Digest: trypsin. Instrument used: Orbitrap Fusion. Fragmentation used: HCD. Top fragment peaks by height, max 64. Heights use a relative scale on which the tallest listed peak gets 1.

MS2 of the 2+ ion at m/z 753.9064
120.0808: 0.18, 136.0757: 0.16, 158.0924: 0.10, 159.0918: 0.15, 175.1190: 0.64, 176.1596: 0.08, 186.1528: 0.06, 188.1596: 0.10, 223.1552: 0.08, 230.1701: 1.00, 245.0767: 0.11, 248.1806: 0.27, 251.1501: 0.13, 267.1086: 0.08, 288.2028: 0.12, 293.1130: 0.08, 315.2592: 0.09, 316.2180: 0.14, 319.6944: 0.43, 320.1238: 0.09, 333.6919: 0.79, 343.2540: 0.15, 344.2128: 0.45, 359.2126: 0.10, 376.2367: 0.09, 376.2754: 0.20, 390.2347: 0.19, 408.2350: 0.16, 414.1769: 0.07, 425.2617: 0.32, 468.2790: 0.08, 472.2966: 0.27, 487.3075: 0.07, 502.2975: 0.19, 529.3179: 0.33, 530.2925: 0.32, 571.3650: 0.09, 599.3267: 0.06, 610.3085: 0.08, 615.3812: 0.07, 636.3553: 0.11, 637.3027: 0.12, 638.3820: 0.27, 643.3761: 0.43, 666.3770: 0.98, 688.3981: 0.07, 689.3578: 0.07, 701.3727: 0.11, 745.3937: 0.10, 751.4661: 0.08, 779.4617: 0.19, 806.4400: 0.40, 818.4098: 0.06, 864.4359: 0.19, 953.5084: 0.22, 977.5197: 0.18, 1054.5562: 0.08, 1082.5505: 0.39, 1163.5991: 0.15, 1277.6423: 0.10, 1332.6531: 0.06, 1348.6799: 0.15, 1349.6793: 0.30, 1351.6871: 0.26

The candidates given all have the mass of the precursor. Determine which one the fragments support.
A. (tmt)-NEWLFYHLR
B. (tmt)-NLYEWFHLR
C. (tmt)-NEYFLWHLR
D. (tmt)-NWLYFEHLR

D. The counts of b and y ions that match are 7 for A, 7 for B, 7 for C and 14 for D.

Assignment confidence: 99%
Marked peaks: 120.0808 is imm. F, 136.0757 is imm. Y, 158.0924 is y(1)-NH3, 159.0918 is imm. W, 175.1190 is y(1), 230.1701 is cleaved tag, 288.2028 is y(2), 316.2180 is a(1), 344.2128 is b(1), 408.2350 is y(3)-NH3, 414.1769 is FEH internal, 425.2617 is y(3), 502.2975 is a(2), 530.2925 is b(2), 610.3085 is b(7)++, 615.3812 is a(3), 643.3761 is b(3), 701.3727 is y(5), 745.3937 is prec-NH3++, 806.4400 is b(4), 864.4359 is y(6), 953.5084 is b(5), 977.5197 is y(7), 1054.5562 is a(6), 1082.5505 is b(6), 1163.5991 is y(8)